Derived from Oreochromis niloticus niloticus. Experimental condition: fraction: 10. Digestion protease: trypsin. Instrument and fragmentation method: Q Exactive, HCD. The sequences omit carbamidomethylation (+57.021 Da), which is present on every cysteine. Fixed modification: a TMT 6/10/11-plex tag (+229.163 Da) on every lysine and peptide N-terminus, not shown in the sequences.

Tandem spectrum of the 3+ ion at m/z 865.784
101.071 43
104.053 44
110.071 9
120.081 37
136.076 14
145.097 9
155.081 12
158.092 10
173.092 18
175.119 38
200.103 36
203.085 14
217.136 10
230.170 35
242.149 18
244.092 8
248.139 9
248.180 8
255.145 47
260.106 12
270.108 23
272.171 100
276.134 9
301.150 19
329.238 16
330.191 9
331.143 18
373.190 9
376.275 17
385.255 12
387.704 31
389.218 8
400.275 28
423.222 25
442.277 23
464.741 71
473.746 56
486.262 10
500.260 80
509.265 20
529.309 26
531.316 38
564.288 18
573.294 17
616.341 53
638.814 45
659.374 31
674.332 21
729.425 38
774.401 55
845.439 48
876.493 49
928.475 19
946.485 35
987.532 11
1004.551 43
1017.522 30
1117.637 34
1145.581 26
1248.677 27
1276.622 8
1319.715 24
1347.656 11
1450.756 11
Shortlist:
* VAMQDATAQMAMLQFISSGLPR | high, 99%
Modified residues: only the fixed ones; Theoretical neutral mass: 2594.3222 Da; Cleavages seen: 21 of 21; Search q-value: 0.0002; Protein: Aconitate hydratase, mitochondrial (ACO2, A0A669B5M5); Position in protein: 149-170; Organism: Oreochromis niloticus; Measured neutral mass: 2594.330 Da
Interpreted peaks: {"101.07": "imm Q", "104.05": "imm M", "120.08": "imm F", "145.10": "int. AT-CO", "155.08": "int. AT-H2O", "158.09": "y1-NH3+", "173.09": "int. AT", "175.12": "y1+", "200.10": "int. AQ", "203.09": "int. AM", "230.17": "intact tag", "242.15": "int. LQ", "244.09": "int. QD", "248.14": "int. QF-CO", "255.15": "y2-NH3+", "260.11": "int. MQ", "272.17": "y2+", "276.13": "int. QF", "301.15": "int. TAQ", "329.24": "b1+", "331.14": "int. AMQ", "373.19": "int. MLQ", "385.26": "y3+", "389.22": "int. LQF", "400.28": "b2+", "442.28": "y4+", "529.31": "y5+", "531.32": "b3+", "616.34": "y6+", "659.37": "b4+", "729.43": "y7+", "774.40": "b5+", "845.44": "b6+", "876.49": "y8+", "928.48": "b7-H2O+", "946.49": "b7+", "987.53": "y9-NH3+", "1004.55": "y9+", "1017.52": "b8+", "1117.64": "y10+", "1145.58": "b9+", "1248.68": "y11+", "1276.62": "b10+", "1319.72": "y12+", "1347.66": "b11+", "1450.76": "y13+"}